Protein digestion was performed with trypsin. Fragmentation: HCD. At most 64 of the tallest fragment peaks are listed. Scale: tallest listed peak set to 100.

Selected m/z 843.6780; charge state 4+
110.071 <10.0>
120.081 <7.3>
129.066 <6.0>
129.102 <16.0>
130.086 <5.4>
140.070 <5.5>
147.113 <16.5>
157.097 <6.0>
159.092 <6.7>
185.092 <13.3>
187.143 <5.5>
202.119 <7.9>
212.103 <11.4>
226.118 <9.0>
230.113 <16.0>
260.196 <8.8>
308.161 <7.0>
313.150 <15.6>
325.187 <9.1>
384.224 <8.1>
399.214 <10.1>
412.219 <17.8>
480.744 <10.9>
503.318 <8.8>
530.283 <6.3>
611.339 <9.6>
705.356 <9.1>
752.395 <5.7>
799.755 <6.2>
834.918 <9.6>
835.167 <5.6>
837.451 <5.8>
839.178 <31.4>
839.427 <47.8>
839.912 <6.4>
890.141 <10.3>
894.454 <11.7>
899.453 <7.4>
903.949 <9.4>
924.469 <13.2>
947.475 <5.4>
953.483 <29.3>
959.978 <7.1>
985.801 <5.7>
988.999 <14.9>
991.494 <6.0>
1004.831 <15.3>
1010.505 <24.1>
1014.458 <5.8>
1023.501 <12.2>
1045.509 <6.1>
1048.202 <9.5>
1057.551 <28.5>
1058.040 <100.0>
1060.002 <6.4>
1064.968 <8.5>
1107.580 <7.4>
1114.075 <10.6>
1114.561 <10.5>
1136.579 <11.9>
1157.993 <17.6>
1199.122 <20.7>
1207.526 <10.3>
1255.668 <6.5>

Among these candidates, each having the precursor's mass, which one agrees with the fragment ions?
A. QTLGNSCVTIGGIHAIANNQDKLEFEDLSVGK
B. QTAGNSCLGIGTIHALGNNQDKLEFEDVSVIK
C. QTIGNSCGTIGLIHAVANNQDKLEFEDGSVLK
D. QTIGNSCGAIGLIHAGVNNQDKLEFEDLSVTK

Answer: C

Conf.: very high
Assigned peaks: 147.113 is y1, 260.196 is y2, 503.318 is y5, 894.454 is y8, 1023.501 is y9, 1136.579 is y10, 903.949 is y16++, 953.483 is y17++, 988.999 is y18++, 705.356 is y19+++, 1114.075 is y20++, 1199.122 is y22++, 799.755 is y22+++, 1255.668 is y23++, 837.451 is y23+++, 890.141 is y25+++, 924.469 is y26+++, 991.494 is y28+++, 1010.505 is y29+++, 1048.202 is y30+++, 230.113 is b2, 129.102 is y1-H2O, 130.086 is y1-NH3, 212.103 is b2-H2O, 325.187 is b3-H2O, 1014.458 is b11-H2O, 1045.509 is b21-H2O++, 202.119 is a2, 839.178 is parent-H2O++++, 839.427 is parent-NH3++++, 110.071 is imm H, 120.081 is imm F